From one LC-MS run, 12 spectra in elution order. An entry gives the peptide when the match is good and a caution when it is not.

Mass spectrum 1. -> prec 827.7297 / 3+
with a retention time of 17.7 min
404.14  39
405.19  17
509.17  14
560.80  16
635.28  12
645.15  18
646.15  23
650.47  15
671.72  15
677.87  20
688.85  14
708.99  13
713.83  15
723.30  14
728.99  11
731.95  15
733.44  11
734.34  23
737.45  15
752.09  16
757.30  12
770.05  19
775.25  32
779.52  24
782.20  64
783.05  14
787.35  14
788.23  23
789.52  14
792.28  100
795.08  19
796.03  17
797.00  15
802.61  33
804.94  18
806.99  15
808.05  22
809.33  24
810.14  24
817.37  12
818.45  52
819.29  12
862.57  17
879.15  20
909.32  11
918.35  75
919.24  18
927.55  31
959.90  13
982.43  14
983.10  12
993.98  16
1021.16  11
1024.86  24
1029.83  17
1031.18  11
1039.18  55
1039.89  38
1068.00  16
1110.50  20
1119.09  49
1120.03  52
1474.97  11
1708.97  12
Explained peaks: no assignments
Best candidate: unidentified

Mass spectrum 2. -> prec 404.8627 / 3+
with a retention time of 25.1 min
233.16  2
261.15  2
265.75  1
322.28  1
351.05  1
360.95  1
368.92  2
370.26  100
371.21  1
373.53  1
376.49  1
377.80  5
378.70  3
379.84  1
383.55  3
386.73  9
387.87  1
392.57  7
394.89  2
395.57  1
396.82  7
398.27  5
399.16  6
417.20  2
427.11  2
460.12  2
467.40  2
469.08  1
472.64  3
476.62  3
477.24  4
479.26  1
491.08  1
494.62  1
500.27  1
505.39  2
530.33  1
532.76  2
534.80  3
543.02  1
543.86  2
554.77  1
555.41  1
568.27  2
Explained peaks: no assignments
Best candidate: not identified

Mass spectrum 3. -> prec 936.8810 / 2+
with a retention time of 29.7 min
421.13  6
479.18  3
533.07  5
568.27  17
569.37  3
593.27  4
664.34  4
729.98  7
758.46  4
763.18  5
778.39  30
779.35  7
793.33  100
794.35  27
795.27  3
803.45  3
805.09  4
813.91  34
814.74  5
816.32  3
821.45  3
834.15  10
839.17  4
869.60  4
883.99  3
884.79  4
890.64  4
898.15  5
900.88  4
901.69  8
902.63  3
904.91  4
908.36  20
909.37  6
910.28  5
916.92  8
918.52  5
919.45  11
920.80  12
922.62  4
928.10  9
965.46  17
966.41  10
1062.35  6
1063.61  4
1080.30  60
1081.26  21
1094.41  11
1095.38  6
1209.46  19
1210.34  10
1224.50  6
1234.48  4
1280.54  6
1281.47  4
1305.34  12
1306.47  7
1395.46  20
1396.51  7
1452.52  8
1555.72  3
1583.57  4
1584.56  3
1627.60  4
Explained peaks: no assignments
Best candidate: none found

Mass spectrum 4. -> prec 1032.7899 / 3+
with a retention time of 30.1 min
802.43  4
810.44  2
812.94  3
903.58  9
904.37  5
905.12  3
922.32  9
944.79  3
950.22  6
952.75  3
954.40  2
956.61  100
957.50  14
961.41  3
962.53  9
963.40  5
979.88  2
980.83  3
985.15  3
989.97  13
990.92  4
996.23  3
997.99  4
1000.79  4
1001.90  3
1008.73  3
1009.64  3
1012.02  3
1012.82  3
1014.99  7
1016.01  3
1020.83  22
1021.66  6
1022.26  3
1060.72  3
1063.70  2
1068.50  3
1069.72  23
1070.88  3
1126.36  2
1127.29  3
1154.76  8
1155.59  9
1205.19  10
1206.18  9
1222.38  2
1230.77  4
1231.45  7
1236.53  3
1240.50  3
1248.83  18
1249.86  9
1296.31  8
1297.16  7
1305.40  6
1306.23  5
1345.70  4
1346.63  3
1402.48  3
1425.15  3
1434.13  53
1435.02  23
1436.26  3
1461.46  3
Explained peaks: no assignments
Best candidate: not identified

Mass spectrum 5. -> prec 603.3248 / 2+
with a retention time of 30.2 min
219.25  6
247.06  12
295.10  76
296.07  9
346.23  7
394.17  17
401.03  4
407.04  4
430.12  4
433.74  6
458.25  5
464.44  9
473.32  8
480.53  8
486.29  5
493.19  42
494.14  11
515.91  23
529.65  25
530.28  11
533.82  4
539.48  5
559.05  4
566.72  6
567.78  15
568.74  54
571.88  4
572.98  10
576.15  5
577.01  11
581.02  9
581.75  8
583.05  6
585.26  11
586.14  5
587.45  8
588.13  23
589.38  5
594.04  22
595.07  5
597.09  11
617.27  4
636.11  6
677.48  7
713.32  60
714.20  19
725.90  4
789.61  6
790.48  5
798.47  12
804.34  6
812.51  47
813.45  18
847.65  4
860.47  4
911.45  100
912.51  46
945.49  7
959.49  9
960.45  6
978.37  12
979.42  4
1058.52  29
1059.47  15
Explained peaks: no assignments
Best candidate: no confident match

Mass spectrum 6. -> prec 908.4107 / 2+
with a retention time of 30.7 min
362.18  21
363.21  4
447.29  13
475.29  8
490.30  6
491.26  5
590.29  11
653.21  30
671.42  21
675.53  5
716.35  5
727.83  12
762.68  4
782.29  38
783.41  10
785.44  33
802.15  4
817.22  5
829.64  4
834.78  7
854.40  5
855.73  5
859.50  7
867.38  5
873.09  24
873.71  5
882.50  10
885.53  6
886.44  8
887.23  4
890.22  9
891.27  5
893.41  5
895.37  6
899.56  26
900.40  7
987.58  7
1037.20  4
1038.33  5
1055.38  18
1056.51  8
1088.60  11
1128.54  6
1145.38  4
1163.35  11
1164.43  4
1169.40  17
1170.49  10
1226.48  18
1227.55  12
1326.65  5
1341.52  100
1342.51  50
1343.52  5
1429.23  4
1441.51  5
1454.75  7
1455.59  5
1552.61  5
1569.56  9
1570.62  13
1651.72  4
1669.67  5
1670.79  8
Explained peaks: no assignments
Best candidate: no reliable match

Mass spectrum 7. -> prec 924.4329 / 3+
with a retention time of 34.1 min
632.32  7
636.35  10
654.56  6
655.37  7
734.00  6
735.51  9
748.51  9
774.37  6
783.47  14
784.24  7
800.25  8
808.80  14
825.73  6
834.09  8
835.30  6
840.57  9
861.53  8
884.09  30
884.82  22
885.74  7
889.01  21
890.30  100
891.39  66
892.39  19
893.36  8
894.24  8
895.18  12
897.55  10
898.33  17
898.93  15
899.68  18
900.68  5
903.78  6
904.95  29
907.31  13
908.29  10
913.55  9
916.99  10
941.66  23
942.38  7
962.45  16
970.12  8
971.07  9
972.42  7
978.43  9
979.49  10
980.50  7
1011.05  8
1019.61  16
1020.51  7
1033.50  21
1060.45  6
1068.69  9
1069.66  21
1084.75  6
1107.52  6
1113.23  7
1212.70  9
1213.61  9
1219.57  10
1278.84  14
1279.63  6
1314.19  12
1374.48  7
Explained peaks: no assignments
Best candidate: none found

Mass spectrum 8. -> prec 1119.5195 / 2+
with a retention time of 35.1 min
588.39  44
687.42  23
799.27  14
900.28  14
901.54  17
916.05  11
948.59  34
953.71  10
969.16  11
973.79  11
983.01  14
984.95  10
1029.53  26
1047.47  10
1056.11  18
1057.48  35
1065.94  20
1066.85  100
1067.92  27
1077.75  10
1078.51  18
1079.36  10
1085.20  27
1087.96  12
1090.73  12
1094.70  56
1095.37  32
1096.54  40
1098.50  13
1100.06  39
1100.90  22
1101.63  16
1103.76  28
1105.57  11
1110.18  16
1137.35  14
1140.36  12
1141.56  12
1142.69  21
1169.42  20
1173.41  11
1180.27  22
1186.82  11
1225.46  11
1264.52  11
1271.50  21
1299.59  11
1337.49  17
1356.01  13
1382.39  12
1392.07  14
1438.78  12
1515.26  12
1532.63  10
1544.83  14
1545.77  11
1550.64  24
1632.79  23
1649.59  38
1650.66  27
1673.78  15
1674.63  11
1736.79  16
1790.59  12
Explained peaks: no assignments
Best candidate: no confident match

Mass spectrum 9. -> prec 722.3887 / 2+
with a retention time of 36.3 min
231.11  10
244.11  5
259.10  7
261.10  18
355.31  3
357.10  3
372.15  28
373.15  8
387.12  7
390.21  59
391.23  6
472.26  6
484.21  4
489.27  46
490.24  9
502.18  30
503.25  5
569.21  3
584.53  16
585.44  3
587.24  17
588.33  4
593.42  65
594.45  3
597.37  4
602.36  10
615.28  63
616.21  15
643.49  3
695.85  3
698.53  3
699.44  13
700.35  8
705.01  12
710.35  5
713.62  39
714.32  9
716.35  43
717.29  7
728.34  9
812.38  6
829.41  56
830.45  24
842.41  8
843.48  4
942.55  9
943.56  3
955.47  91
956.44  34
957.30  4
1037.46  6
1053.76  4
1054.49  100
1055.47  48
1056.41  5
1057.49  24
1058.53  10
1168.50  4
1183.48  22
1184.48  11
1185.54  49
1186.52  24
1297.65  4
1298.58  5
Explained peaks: no assignments
Best candidate: unknown

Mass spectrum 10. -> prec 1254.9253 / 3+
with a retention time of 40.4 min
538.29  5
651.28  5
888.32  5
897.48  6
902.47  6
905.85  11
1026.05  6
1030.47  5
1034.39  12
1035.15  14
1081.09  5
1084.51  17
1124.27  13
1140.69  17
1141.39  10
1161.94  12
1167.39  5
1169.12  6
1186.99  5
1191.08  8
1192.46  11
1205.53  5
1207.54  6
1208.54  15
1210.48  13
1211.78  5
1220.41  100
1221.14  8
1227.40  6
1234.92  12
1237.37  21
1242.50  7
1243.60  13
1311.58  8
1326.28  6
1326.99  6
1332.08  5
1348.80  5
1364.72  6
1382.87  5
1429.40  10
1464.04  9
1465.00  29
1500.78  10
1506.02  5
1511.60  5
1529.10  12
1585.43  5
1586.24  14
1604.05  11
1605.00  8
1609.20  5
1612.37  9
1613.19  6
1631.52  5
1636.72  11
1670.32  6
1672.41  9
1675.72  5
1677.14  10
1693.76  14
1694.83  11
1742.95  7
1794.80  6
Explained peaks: no assignments
Best candidate: no confident match

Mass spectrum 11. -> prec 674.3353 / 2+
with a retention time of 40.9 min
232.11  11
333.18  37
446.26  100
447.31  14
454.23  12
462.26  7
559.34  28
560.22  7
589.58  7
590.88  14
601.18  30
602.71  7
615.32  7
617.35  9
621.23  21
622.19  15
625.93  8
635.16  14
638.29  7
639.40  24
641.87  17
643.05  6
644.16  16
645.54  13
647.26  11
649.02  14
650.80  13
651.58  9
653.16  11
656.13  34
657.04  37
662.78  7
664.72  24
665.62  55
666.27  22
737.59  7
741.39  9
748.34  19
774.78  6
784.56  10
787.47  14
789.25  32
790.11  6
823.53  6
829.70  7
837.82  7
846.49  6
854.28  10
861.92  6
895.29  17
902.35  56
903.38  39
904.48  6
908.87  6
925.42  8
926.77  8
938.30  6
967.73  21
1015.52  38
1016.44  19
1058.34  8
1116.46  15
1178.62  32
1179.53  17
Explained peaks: no assignments
Best candidate: no confident match

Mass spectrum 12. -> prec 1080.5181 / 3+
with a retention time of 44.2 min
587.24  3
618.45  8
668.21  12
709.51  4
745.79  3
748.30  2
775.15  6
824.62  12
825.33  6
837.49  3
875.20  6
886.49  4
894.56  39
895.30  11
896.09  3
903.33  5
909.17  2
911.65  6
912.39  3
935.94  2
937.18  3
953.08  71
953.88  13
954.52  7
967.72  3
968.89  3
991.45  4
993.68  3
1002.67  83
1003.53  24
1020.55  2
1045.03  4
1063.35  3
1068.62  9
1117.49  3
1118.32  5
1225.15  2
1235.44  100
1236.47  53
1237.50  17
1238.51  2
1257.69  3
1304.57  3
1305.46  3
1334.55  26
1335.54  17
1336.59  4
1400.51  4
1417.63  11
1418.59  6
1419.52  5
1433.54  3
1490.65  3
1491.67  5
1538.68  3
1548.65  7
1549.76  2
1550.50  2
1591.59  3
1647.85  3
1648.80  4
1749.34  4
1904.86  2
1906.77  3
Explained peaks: no assignments
Best candidate: no reliable match

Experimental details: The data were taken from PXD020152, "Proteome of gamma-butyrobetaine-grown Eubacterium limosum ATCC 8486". The biological material was derived from Eubacterium limosum. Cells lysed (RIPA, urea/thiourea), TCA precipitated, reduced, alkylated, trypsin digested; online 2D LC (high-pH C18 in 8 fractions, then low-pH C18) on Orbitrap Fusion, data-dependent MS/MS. Conditions of this sample: strain: ATCC 8486; genome: CP019962.1; material: cells; treatment: gamma-butyrobetaine as growth substrate; dose: 50 mM; medium: defined anaerobic low salt medium. Digestion was done with trypsin. The experiment used Orbitrap Fusion as its mass spectrometer. Expect fragment mass errors of up to 0.5 m/z.